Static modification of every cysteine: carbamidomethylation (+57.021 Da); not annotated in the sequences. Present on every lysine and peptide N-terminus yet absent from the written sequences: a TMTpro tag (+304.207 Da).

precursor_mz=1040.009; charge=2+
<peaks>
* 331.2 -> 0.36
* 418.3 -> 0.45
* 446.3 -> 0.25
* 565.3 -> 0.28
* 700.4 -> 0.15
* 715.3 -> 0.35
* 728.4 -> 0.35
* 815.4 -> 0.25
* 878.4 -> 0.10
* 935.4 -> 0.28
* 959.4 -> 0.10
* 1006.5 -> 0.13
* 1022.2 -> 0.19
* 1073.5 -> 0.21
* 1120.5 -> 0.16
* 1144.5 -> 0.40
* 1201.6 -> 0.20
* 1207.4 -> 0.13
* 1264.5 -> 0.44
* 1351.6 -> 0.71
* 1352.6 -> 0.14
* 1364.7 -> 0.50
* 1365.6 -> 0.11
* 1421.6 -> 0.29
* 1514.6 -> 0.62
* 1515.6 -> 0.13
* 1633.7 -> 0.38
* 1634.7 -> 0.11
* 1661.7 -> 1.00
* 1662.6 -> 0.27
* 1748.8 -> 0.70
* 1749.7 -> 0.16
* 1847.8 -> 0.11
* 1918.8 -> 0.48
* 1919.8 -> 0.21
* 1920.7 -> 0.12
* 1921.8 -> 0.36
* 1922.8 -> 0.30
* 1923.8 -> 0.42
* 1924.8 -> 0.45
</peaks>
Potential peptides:
1. LFYSGSNAGYGPDDVGR, firm, 99%
Mods: only the fixed ones; Formula: C86[13C]7H136N22[15N]2O30; Monoisotopic mass: 2078.0030 Da; Backbone bonds with an ion: 14 of 16; Taxon: Streptomyces formicae; Precursor neutral mass: 2078.003 Da
Peak assignments: 1661.7 -> y16 | 1351.6 -> y14 | 1748.8 -> b14 | 1514.6 -> y15 | 1364.7 -> b10 | 418.3 -> b1 | 1264.5 -> y13 | 1144.5 -> b8 | 1633.7 -> b13 | 331.2 -> y3 | 715.3 -> y7 | 728.4 -> b3 | 1421.6 -> b11 | 565.3 -> b2 | 935.4 -> y9 | 1662.6 -> y16 13C | 815.4 -> b4 | 446.3 -> y4 | 1073.5 -> b7 | 1201.6 -> b9 | 1120.5 -> y11 | 1749.7 -> b14 13C | 700.4 -> a3 | 1352.6 -> y14 13C | 1207.4 -> y12 | 1006.5 -> y10 | 1515.6 -> y15 13C | 1365.6 -> b10 13C | 1847.8 -> b15 | 1634.7 -> b13 13C | 959.4 -> b6 | 878.4 -> y8

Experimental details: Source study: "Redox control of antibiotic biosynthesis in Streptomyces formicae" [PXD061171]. Organism: Streptomyces formicae. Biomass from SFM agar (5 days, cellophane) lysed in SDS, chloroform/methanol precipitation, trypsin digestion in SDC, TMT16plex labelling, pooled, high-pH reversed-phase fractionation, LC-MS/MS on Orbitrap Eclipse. Sample conditions: material: whole-cell biomass; medium: SFM agar; time: 5 days growth. The proteins underwent trypsin digestion. Instrument and fragmentation method: Orbitrap Eclipse, CID. Fragment masses are of low resolution, good to about 0.5 m/z.